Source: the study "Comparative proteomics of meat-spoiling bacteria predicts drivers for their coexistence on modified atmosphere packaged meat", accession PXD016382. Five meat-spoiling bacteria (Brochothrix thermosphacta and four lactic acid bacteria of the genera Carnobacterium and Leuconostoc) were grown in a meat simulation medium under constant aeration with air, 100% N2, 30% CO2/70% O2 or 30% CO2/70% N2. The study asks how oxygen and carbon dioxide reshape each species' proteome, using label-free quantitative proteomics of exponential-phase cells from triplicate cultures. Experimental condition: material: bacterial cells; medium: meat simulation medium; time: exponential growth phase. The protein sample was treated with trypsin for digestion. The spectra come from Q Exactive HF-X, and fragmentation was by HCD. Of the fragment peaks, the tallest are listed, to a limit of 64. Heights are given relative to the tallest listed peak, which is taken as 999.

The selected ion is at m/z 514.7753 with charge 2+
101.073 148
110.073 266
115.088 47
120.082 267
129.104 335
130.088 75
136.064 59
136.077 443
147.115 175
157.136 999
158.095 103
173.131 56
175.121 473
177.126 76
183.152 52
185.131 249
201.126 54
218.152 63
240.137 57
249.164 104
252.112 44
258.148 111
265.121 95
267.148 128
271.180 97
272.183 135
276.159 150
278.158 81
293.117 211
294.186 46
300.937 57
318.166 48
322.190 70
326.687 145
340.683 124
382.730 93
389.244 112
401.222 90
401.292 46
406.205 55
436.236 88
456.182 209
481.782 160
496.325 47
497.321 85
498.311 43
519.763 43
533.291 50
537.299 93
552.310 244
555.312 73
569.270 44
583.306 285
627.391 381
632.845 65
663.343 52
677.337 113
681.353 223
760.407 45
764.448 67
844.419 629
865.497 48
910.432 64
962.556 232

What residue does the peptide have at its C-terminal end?
It is lysine (K).

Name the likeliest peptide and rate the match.
ALYEYIEK [99%]

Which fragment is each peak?
129.104 [y1-H2O], 130.088 [y1-NH3], 136.077 [Y immonium], 147.115 [y1], 157.136 [a2], 185.131 [b2], 258.148 [y2-H2O], 276.159 [y2], 389.244 [y3], 406.205 [int(LYE)], 456.182 [int(YEY)], 552.310 [y4], 569.270 [int(LYEY)], 663.343 [y5-H2O], 681.353 [y5], 844.419 [y6]
Likely interfering peptide: ALHNFPISSQPTHPELIR (4+, m/z 515.03): 175.121 [y1], 322.190 [b3], 401.292 [y3], 436.236 [b4], 583.306 [b5], 627.391 [y5], 764.448 [y6], 865.497 [y7], 962.556 [y8]